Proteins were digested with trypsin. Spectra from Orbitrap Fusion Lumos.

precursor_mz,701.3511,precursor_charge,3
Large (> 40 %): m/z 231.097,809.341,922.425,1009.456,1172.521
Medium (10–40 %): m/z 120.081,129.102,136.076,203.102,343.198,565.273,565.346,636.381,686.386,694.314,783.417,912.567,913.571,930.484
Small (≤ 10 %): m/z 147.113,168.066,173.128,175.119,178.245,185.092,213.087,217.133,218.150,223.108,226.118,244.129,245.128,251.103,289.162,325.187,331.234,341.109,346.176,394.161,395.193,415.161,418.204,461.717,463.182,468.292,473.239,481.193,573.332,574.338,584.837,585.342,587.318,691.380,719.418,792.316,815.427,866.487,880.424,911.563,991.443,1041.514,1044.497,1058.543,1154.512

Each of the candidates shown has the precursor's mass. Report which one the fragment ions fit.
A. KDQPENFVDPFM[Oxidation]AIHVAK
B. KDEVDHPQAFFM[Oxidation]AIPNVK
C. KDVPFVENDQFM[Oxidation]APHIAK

C
Number of matched b and y ions: 3 for A, 2 for B and 16 for C.

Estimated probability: 0.99
Explained peaks:
147.113  y1 +K
218.150  y2 +A
331.234  y3 +I
468.292  y4 +H
565.346  y5 +P
636.381  y6 +A
783.417  y7 +M[Oxidation]
930.484  y8 +F
1058.543  y9 +Q
880.424  y15 2+
244.129  b2 +KD
343.198  b3 +V
587.318  b5 +PF
686.386  b6 +V
815.427  b7 +E
1044.497  b9 +ND
129.102  y1-H2O
719.418  y7-CH4SO
866.487  y8-CH4SO
1041.514  y9-NH3
226.118  b2-H2O
325.187  b3-H2O
473.239  PFVE internal
120.081  imm F
Likely interfering peptide: TEYSLDEFENR, 2+, precursor 701.81. Ions: y1 175.119, b2 231.097, y2 289.162, b3 394.161, y3 418.204, b4 481.193, y4 565.273, y5 694.314, y6 809.341, y7 922.425, y8 1009.456, y9 1172.521